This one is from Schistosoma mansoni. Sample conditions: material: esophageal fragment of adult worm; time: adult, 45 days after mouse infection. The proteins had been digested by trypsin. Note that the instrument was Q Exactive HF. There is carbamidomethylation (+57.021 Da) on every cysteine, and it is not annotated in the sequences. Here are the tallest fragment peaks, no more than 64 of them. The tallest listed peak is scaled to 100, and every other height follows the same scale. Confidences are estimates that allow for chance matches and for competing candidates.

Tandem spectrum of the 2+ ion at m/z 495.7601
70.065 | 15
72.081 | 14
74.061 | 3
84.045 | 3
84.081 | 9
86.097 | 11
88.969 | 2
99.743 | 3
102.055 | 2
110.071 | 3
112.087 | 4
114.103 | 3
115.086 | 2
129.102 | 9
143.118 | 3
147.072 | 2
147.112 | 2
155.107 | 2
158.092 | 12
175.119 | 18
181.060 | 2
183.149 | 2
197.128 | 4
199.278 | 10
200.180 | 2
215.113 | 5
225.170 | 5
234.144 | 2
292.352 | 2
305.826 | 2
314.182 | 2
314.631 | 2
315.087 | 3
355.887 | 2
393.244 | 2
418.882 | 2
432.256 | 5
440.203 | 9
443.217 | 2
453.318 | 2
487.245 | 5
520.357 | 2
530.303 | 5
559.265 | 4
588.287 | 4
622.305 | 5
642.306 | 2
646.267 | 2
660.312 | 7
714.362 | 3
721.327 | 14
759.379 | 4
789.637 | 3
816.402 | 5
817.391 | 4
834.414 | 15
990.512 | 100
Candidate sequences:
- RLCETVGR (prob. 0.99)
Mods: only the fixed ones
Formula: C39H71N15O13S
Calculated mass: 989.5076 Da
Precursor error: -2.0 ppm
Matched intensity: 64%
Bond coverage: 6 of 7
What each peak is: 990.512: p, 175.119: y1, 834.414: y7, 721.327: y6, 72.081: imm(V), 158.092: y1-NH3, 86.097: imm(L/I), 660.312: b5, 816.402: b7, 215.113: y2-NH3, 487.245: p-NH3++, 432.256: y4, 759.379: b6, 817.391: y7-NH3, 112.087: imm(R-NH3), 559.265: b4, 84.045: imm(E-H2O), 74.061: imm(T), 642.306: b5-H2O, 102.055: imm(E), 314.182: y3-NH3